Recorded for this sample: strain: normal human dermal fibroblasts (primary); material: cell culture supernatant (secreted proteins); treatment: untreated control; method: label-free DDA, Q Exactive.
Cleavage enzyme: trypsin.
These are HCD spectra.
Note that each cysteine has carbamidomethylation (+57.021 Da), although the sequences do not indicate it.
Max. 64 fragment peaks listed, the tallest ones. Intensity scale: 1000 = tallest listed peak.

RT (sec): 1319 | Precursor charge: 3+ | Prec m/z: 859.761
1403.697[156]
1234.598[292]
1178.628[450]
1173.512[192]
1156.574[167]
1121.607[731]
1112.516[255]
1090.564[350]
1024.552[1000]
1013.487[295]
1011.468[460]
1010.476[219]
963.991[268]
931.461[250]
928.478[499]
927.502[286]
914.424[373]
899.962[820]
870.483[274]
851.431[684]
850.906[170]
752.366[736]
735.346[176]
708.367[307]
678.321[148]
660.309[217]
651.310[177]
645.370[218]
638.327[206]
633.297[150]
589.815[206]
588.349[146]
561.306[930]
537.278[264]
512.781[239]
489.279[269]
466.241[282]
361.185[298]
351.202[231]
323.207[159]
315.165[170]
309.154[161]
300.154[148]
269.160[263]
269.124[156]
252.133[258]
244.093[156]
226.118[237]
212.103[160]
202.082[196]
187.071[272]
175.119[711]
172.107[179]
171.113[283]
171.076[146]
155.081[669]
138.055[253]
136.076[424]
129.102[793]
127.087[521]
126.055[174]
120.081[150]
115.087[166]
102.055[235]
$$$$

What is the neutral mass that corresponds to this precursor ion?
Neutral mass = 3 × (m/z − 1.00728) = 2576.261 Da.

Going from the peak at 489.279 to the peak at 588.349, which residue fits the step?
The difference is 99.070, which corresponds to valine (V), residue mass 99.068.

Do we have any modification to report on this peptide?
No.

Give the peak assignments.
175.12 -> y1; 361.19 -> y3; 489.28 -> y4; 588.35 -> y5; 645.37 -> y6; 870.48 -> y8; 927.50 -> y9; 1024.55 -> y10; 512.78 -> y10 2+; 1121.61 -> y11; 561.31 -> y11 2+; 1178.63 -> y12; 589.82 -> y12 2+; 851.43 -> y19 2+; 899.96 -> y20 2+; 928.48 -> y21 2+; 963.99 -> y22 2+; 1090.56 -> y25 2+; 187.07 -> b2; 244.09 -> b3; 651.31 -> b8; 633.30 -> b8-H2O; 127.09 -> int(GP-CO); 155.08 -> int(GP); 171.11 -> int(VA); 202.08 -> int(GGS); 212.10 -> int(GGP); 226.12 -> int(PQ); 252.13 -> int(GPP); 309.15 -> int(GGPP); 315.17 -> int(KGE); 351.20 -> int(PPGV); 102.06 -> immonium E

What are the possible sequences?
1. GEGGPPGVAGPPGGSGPAGPPGPQGVKGER (0.99)